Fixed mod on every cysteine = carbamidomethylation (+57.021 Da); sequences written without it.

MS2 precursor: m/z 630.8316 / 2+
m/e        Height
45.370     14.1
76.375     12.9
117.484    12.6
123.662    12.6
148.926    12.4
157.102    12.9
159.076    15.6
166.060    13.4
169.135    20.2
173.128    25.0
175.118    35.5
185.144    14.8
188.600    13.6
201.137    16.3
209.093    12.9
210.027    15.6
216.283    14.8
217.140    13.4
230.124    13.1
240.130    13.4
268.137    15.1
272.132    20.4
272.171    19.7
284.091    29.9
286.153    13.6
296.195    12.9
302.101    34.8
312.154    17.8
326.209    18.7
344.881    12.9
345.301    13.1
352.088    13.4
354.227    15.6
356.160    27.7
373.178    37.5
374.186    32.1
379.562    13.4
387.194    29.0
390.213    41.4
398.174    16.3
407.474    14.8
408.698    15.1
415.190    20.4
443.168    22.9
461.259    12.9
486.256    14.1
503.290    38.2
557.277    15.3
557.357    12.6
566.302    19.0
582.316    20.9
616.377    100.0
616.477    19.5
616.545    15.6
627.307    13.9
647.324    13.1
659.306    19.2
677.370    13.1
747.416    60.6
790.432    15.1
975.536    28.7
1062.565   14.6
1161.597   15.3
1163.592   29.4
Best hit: VGEDLMLLSQR (99%)
Chemical formula: C53H93N15O18S | Monoisotopic mass: 1259.6544 Da | Intensity explained: 28% | Bonds covered: 7 of 10 | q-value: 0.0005 | Protein: SF-assemblin (Q39618) | Neutral mass: 1259.649 Da | Stretches of unproven order: G2-E3, D4-L5, S9-Q10
Fragment assignments:
  175.12 y1+
  390.21 y3+
  503.29 y4+
  616.38 y5+
  747.42 y6+
  975.54 y8+
  1161.60 y10+
  286.15 y2-NH3+
  373.18 y3-NH3+

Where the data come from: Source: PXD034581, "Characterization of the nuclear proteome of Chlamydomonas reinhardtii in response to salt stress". Species of origin: Chlamydomonas reinhardtii. Conditions of this sample: strain: CC-503 cw92 mt+; material: cells; extract: nuclear proteins; medium: TAP medium; time: 24 h. Protease for the digest: trypsin. Acquisition instrument: maXis.